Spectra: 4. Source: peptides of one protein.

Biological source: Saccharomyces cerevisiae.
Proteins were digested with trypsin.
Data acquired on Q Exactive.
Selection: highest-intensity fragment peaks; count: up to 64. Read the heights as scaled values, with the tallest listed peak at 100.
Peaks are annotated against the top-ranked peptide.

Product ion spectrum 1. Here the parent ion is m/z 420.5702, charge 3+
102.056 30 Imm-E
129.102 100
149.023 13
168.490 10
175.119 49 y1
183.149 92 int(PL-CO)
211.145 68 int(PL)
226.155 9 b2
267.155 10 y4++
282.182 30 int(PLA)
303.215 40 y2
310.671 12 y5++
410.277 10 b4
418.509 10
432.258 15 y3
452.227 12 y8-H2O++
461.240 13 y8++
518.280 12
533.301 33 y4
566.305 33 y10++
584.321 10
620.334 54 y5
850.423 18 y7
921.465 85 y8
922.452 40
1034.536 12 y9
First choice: KPLATESTEKR (secure)

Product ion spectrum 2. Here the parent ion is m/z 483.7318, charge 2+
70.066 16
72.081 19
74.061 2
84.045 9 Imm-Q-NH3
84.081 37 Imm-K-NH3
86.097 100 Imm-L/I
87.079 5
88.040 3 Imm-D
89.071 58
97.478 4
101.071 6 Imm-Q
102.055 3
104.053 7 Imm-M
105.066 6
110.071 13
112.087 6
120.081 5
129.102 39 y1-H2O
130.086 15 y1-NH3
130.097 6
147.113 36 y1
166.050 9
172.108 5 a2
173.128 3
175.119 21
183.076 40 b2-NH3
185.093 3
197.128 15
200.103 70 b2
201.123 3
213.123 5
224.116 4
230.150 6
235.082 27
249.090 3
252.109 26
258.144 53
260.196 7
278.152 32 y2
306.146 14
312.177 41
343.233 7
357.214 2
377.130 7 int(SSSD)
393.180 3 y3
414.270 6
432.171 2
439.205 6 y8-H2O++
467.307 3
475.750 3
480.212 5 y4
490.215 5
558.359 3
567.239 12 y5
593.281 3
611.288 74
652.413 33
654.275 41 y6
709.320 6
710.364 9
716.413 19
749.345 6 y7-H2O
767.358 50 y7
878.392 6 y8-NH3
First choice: AQLSSSDMK (secure)

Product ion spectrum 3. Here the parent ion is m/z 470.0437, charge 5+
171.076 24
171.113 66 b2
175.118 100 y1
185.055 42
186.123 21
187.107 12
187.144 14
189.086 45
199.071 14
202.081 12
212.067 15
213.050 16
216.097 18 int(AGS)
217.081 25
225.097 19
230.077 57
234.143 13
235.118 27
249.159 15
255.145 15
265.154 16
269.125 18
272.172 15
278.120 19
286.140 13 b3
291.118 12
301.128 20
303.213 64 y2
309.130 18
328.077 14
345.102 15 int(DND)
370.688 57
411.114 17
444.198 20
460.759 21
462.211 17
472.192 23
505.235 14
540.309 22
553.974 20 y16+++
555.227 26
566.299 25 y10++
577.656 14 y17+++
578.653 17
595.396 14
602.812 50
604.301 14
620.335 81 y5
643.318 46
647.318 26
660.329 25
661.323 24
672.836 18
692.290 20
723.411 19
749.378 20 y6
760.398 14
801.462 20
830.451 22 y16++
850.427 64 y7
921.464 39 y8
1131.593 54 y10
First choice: AVDNDTAGSAGKKPLATESTEKR (secure)

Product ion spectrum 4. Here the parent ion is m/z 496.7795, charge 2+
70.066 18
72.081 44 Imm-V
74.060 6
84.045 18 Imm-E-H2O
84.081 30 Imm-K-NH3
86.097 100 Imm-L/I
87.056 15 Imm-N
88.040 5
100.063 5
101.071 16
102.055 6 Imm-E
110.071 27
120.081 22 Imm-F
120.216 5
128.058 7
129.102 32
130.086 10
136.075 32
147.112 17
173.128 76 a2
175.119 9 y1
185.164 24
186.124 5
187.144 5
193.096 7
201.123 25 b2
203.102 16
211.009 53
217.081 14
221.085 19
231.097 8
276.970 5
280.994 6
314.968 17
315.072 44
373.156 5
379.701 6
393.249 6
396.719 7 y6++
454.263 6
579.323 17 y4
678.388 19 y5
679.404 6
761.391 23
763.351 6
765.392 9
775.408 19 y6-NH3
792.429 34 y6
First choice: SLNVEFKR (probable)

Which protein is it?
Increased sodium tolerance protein 2 (IST2, P38250).

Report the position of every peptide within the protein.
SLNVEFKR (26-33), AQLSSSDMK (410-418), AVDNDTAGSAGKKPLATESTEKR (696-718), KPLATESTEKR (708-718).

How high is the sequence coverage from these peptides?
They account for 40 of the protein's 946 residues (4%).